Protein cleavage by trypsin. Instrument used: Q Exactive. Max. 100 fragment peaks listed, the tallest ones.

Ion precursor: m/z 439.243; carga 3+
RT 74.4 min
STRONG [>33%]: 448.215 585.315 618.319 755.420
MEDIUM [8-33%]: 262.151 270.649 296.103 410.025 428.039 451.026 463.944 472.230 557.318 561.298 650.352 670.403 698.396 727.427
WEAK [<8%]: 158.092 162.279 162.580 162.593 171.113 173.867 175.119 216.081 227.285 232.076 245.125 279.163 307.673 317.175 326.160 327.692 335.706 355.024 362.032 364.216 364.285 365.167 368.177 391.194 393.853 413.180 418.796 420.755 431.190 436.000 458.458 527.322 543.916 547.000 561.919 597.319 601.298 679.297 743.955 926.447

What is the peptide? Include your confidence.
WRELLGLGESR
Confidence: 0.99
Competing matches: none found

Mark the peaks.
175.12 [y(1)], 262.15 [y(2)], 391.19 [y(3)], 448.22 [y(4)], 561.30 [y(5)], 618.32 [y(6)], 472.23 [b(3)], 585.32 [b(4)], 698.40 [b(5)], 755.42 [b(6)], 158.09 [y(1)-NH3], 245.13 [y(2)-NH3], 431.19 [y(4)-NH3], 601.30 [y(6)-NH3], 326.16 [b(2)-NH3], 557.32 [a(4)], 670.40 [a(5)], 727.43 [a(6)], 171.11 [LG internal]

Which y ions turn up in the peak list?
y1, y2, y3, y4, y5 and y6.

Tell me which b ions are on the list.
b3, b4, b5 and b6.

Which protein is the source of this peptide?
Myelin basic protein (LOC113062336, A0A6P6LTR6, Carassius auratus), residues 73 to 83.